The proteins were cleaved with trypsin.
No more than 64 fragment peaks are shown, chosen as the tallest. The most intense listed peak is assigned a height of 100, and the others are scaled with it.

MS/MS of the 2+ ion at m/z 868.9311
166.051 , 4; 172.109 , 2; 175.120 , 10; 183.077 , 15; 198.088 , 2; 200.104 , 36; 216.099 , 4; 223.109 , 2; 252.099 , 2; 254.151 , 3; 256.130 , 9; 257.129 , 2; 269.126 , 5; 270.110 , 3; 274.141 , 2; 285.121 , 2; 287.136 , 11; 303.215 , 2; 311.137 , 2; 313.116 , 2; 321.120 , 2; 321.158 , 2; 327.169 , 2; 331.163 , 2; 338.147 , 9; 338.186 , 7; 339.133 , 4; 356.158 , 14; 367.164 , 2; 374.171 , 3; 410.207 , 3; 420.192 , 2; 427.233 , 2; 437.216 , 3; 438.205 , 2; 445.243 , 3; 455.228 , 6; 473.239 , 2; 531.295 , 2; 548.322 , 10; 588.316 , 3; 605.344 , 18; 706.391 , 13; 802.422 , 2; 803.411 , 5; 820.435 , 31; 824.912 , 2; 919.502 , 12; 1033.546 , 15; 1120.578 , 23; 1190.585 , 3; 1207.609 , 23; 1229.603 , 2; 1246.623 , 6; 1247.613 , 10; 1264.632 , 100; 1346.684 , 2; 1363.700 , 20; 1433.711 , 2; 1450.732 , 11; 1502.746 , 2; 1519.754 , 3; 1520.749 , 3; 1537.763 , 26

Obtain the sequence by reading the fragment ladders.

A neutral mass of 1735.848 Da follows from the precursor at m/z 868.9311 with charge 2+.

y ions: C-terminus first, starting mass water plus a proton (19.018):
y1 175.120: +156.102 = R
y2 338.186: +163.066 = Y
y4 548.322: +210.136 = a gap that fits L/I + P (order open)
y5 605.344: +57.022 = G
y6 706.391: +101.047 = T
y7 820.435: +114.044 = N
y8 919.502: +99.067 = V
y9 1033.546: +114.044 = N
y10 1120.578: +87.032 = S
y11 1207.609: +87.031 = S
y12 1264.632: +57.023 = G
y13 1363.700: +99.068 = V
y14 1450.732: +87.032 = S
y15 1537.763: +87.031 = S
Step from the last y ion to MH+: 199.09 = a gap that fits A + Q (order open)

b series read N-terminus first; origin at a proton (1.007):
b2 200.104: +199.097 = a gap that fits A + Q (order open)
b3 287.136: +87.032 = S
b4 374.171: +87.035 = S
b5 473.239: +99.068 = V

These steps get as far as [199.097]SSVGSSNVNTG[210.136]YR, leaving the gaps open.

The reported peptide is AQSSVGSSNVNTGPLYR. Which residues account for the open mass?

199.097 Da is AQ, whose residues add up to 199.096.
210.136 Da is PL, whose residues add up to 210.137.
Its calculated mass is 1735.849 Da, and the precursor gives 1735.848.

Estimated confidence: 0.99
Assigned peaks: y1 (175.120) | y2 (338.186) | y4 (548.322) | y5 (605.344) | y6 (706.391) | y7 (820.435) | y8 (919.502) | y9 (1033.546) | y10 (1120.578) | y11 (1207.609) | y12 (1264.632) | y13 (1363.700) | y14 (1450.732) | y15 (1537.763) | b2 (200.104) | b3 (287.136) | b4 (374.171) | b5 (473.239) | y2-17 (321.158) | y4-17 (531.295) | y5-17 (588.316) | y7-18 (802.422) | y7-17 (803.411) | y11-17 (1190.585) | y12-18 (1246.623) | y12-17 (1247.613) | y13-17 (1346.684) | y14-17 (1433.711) | y15-18 (1519.754) | y15-17 (1520.749) | b2-17 (183.077) | b3-18 (269.126) | b3-17 (270.110) | b4-18 (356.158) | b5-18 (455.228) | a2 (172.109) | a5 (445.243) | int. QS-18 (198.088) | int. QS (216.099) | int. TGP (256.130) | int. SSV (274.141) | int. SSVG (331.163)